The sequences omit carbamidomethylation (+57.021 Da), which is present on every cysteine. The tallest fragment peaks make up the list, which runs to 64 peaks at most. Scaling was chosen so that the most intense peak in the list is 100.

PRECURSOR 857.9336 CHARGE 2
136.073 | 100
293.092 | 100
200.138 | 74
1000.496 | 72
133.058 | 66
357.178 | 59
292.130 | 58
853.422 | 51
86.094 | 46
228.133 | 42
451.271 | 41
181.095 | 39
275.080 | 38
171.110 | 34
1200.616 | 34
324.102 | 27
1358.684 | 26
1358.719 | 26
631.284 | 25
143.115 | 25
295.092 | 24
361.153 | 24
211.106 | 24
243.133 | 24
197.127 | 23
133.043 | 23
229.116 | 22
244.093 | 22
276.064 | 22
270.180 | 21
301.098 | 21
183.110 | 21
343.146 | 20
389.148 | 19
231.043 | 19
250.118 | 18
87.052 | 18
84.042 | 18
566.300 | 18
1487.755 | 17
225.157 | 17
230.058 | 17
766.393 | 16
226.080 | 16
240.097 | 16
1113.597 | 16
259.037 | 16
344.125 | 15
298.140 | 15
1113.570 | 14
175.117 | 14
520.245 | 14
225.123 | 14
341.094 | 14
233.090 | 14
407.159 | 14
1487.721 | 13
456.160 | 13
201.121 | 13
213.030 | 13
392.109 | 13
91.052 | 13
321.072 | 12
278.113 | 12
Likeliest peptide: NLEGTSLFSAEDYLR
Estimated confidence: 50%
Other contenders: NIEGTSLFSAEDYLR (50%)
The I/L forms fit the peaks equally well.
Fragment ions under the best match:
86.09 → imm. L/I
87.05 → a_1
136.07 → imm. Y
175.12 → y_1
200.14 → a_2
211.11 → b_2-NH3
228.13 → b_2
357.18 → b_3
451.27 → y_3
566.30 → y_4
766.39 → y_6
853.42 → y_7
1000.50 → y_8
1113.57 → y_9
1200.62 → y_10
1358.68 → y_12
1487.72 → y_13

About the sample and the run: The analysed material came from Schistosoma haematobium. The sample: run type: fraction series; strain: Egyptian strain; extract: OFFGEL fraction, trypsin digest; fraction: 2. Enzymatic digestion was performed using trypsin. Acquisition instrument: TripleTOF 5600.